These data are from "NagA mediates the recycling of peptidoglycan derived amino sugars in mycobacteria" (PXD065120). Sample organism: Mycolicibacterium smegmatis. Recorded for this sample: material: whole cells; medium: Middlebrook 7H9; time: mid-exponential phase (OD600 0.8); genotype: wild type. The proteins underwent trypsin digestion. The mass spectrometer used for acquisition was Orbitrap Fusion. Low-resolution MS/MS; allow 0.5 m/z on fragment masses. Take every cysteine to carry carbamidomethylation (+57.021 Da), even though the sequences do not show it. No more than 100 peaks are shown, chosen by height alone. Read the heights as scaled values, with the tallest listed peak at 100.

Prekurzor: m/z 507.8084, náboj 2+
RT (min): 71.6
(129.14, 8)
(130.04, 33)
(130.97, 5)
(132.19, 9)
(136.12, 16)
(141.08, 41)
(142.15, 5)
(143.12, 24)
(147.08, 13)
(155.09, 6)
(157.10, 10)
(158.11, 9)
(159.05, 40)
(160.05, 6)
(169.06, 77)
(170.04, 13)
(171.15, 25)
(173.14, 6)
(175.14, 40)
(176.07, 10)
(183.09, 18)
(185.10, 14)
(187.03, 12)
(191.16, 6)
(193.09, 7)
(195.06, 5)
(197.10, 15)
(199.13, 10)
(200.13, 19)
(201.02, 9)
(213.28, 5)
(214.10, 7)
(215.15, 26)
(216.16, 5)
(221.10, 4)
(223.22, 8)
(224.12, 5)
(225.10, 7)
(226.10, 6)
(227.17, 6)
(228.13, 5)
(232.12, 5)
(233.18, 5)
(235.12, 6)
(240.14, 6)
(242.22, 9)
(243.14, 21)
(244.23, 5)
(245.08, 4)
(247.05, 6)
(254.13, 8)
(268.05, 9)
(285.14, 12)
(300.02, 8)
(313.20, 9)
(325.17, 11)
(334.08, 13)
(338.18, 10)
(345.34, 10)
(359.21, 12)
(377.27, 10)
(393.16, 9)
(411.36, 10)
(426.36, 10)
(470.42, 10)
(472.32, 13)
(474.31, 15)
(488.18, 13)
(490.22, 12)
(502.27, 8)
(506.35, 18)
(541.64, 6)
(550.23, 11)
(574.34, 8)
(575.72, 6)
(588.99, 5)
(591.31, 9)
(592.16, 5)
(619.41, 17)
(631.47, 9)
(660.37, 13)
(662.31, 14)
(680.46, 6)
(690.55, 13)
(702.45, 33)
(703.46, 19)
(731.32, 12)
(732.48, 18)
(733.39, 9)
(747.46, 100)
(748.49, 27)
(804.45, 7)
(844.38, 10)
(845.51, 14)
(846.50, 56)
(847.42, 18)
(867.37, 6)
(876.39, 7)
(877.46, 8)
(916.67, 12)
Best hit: APVGALLAFR
Assignment confidence: 99%
Formula: C48H79N13O11
Calculated monoisotopic mass: 1013.6022 Da
Intensity explained: 33%
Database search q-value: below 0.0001
Taxon: Mycolicibacterium smegmatis
Order not shown by the fragments: A8-F9
Annotation: [(747.46, "y7+"), (169.06, "b2+"), (846.50, "y8+"), (141.08, "a2+"), (175.14, "y1+"), (748.49, "y7+ M+1"), (847.42, "y8+ M+1"), (619.41, "y5+"), (690.55, "y6+"), (472.32, "y9++"), (325.17, "b4+"), (157.10, "y1-H2O+"), (393.16, "y3+"), (268.05, "b3+"), (240.14, "a3+")]